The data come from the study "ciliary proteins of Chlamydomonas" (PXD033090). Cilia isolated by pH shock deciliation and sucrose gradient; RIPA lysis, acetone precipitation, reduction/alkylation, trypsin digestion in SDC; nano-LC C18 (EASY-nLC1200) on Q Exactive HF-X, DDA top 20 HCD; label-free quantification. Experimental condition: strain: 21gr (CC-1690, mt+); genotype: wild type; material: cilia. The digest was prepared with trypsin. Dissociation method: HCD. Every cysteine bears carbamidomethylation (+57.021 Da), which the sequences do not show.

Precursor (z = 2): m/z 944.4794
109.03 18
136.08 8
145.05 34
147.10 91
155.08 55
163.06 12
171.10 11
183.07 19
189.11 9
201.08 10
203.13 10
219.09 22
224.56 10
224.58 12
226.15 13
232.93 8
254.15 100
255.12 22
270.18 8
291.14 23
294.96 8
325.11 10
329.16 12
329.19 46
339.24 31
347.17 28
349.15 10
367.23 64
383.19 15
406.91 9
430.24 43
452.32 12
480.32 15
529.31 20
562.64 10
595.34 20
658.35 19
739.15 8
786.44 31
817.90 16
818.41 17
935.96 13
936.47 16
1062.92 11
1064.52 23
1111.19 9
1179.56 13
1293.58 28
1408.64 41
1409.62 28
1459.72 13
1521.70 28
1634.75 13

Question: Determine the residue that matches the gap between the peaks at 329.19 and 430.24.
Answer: It works out to 101.05, which fits threonine (T) (residue mass 101.05).

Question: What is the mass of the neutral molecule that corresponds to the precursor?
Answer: The expression (m/z − 1.00728) × 2 evaluates to 1886.944 Da.

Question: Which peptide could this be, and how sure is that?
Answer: PGVLLDNDYDKEVTPGR
P(correct): 99%
Also possible: none found

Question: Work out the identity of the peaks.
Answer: imm. Y = 136.08, b2 = 155.08, a3 = 226.15, b3 = 254.15, int. GVL = 270.18, y3 = 329.19, a4 = 339.24, b4 = 367.23, y4 = 430.24, a5 = 452.32, b5 = 480.32, y5 = 529.31, b6 = 595.34, y6 = 658.35, y7 = 786.44, y14²⁺ = 817.90, p-NH3²⁺ = 935.96, y9 = 1064.52, y10 = 1179.56, y11 = 1293.58, y12 = 1408.64, y13 = 1521.70

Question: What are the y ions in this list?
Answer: y3, y4, y5, y6, y7, y9, y10, y11, y12, y13 and y14.

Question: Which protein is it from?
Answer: IQ motif and ubiquitin-like domain-containing protein (CHLRE_12g502000v5, A0A2K3D359), residues 376 to 392.

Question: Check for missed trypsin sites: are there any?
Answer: The sequence shows 1: after K11.

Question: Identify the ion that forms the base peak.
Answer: The signal at m/z 254.15 is annotated b3: the first 3 residues (PGV), charge 1+.